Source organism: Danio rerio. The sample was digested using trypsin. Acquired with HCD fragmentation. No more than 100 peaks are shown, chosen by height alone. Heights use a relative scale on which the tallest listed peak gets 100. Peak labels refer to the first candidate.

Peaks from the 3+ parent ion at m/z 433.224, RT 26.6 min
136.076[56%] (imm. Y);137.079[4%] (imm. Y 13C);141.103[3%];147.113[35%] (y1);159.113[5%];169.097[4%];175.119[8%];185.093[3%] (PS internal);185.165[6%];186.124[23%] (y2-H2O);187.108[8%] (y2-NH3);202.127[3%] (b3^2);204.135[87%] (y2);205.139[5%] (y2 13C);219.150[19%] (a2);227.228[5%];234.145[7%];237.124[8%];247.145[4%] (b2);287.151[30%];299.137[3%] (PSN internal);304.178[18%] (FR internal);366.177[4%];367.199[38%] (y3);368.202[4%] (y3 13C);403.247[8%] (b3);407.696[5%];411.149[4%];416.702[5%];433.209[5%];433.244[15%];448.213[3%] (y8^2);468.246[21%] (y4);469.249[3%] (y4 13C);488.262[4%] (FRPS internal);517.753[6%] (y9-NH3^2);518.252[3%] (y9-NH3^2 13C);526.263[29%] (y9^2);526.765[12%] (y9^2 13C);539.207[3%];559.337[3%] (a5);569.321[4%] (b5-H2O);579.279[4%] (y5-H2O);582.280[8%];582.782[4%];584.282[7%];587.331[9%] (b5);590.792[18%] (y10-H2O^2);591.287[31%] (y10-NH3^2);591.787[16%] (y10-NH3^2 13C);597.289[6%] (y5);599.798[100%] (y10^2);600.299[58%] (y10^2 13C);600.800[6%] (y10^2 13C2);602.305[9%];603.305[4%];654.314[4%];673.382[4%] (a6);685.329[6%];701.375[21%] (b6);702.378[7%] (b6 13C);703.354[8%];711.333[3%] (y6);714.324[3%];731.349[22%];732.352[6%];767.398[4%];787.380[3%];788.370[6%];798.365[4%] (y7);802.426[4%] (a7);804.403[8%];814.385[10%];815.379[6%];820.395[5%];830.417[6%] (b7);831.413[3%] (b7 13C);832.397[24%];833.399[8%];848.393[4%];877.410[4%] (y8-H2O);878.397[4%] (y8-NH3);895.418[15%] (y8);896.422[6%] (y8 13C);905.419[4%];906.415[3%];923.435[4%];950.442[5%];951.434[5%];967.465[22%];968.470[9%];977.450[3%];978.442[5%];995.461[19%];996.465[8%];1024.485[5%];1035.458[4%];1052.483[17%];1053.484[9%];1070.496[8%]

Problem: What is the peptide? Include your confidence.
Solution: VFRPSNETYGK 99%

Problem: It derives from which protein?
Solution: glycogenin glucosyltransferase (gyg1a, Q803Q1), residues 138 to 148.